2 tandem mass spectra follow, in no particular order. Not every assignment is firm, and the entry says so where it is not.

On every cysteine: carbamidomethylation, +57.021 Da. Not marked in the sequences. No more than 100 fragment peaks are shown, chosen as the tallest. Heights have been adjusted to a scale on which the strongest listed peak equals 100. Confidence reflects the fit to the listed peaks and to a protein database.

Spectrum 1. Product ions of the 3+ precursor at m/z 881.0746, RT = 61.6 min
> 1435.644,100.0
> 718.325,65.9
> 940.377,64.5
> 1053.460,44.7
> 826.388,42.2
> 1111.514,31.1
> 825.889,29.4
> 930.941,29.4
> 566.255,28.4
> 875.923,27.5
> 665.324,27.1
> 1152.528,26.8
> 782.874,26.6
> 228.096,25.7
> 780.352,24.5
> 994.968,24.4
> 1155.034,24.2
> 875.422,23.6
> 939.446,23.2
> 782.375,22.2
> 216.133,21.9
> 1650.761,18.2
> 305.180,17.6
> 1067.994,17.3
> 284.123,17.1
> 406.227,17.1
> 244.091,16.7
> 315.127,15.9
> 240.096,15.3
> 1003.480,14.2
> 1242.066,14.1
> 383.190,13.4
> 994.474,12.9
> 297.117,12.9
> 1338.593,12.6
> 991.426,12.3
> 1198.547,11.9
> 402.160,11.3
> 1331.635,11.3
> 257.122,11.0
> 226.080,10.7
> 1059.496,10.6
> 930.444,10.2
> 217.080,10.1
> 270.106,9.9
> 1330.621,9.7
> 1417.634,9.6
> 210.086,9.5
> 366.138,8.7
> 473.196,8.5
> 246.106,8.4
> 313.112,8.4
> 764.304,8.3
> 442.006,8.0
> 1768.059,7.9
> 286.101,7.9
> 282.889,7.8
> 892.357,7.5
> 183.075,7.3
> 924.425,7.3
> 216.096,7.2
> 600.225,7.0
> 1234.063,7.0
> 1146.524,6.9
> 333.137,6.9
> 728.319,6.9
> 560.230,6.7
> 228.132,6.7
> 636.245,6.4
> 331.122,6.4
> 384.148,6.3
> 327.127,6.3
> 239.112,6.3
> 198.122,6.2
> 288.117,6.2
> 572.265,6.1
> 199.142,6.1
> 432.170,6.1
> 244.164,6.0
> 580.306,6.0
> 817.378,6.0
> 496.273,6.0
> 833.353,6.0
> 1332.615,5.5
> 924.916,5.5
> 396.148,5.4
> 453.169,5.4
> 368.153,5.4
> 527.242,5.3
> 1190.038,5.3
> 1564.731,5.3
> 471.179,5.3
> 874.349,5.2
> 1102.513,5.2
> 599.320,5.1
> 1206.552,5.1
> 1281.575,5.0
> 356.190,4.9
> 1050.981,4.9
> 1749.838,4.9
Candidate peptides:
- ASSSSSEQQVSKPGEVLCDVCTGTK [moderate]
Labelled peaks:
305.180,y3
406.227,y4
566.255,y5
665.324,y6
780.352,y7
940.377,y8
1053.460,y9
1152.528,y10
1281.575,y11
1338.593,y12
1435.644,y13
718.325,y13(2+)
782.375,y14(2+)
1650.761,y15
825.889,y15(2+)
1749.838,y16
875.422,y16(2+)
939.446,y17(2+)
1003.480,y18(2+)
1067.994,y19(2+)
1111.514,y20(2+)
1155.034,y21(2+)
1198.547,y22(2+)
1242.066,y23(2+)
246.106,b3
333.137,b4
636.245,b7
764.304,b8
892.357,b9
991.426,b10
1206.552,b12
1417.634,y13-H2O
817.378,y15-NH3(2+)
930.444,y17-H2O(2+)
930.941,y17-NH3(2+)
994.474,y18-H2O(2+)
994.968,y18-NH3(2+)
1059.496,y19-NH3(2+)
1102.513,y20-H2O(2+)
1146.524,y21-NH3(2+)
1190.038,y22-NH3(2+)
228.096,b3-H2O
315.127,b4-H2O
402.160,b5-H2O
874.349,b9-H2O
198.122,internal-SK-H2O
216.133,internal-SK
217.080,internal-SE
228.132,internal-QV
257.122,internal-QQ
284.123,internal-PGE
356.190,internal-QQV
383.190,internal-PGEV
432.170,internal-SSEQ
473.196,internal-SEQQ
496.273,internal-PGEVL
782.874,y14(2+) iso1
826.388,y15(2+) iso1
875.923,y16(2+) iso1

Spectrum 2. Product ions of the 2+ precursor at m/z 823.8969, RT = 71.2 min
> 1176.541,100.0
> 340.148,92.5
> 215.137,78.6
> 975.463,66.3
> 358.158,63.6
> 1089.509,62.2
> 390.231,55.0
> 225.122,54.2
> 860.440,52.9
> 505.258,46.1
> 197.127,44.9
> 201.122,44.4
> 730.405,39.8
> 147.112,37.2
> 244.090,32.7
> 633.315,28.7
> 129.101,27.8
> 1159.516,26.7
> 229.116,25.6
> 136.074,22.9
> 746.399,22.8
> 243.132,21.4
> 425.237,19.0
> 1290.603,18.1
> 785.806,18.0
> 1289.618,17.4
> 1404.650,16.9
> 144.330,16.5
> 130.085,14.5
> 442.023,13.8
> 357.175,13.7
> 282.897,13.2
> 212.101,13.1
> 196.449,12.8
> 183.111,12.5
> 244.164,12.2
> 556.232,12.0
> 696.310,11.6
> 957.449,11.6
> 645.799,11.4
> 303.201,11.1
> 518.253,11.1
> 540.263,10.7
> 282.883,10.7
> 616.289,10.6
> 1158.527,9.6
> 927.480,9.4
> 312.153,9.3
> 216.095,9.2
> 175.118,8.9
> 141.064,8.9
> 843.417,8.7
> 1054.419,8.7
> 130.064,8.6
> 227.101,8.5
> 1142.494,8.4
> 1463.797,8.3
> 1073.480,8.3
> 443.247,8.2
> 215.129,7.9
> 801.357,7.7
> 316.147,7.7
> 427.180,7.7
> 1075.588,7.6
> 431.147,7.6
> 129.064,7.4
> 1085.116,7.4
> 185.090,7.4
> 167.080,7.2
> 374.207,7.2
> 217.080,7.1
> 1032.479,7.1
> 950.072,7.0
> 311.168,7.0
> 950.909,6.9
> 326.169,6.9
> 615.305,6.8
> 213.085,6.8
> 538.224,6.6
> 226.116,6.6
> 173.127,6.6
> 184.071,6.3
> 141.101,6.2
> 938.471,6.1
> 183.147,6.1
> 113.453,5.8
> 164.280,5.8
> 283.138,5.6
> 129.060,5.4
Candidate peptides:
- ELDLSNN[+0.9840]NLQDSGVK [weak]
- EIDLSNN[+0.9840]NLQDSGVK [very weak]
- ELDLSNNDLQDSGVK [very weak]
Labelled peaks (best match):
147.112,y1
303.201,y3
390.231,y4
505.258,y5
633.315,y6
746.399,y7
860.440,y8
975.463,y9
1089.509,y10
1176.541,y11
1289.618,y12
1404.650,y13
243.132,b2
358.158,b3
129.101,y1-H2O
130.085,y1-NH3
615.305,y6-H2O
616.289,y6-NH3
843.417,y8-NH3
957.449,y9-H2O
1158.527,y11-H2O
1159.516,y11-NH3
225.122,b2-H2O
340.148,b3-H2O
540.263,b5-H2O
215.137,a2
173.127,internal-LS-CO
183.111,internal-LS-H2O
201.122,internal-LS
216.095,internal-QD-CO
229.116,internal-LD
244.090,internal-QD
316.147,internal-DLS
357.175,internal-LQD
431.147,internal-SNN[+0.9840]N

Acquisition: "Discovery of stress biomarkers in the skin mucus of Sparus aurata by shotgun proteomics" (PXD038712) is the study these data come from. The sample originates from Sparus aurata. Skin mucus diluted, solubilised with DTT/EDTA buffer, cleaned up with a 2D clean-up kit, SP3 preparation, trypsin/LysC digestion; nanoLC C18 (50 cm) on Q Exactive, positive DDA top-10 HCD. The digest was prepared with trypsin. Tandem mass spectra were obtained on Q Exactive.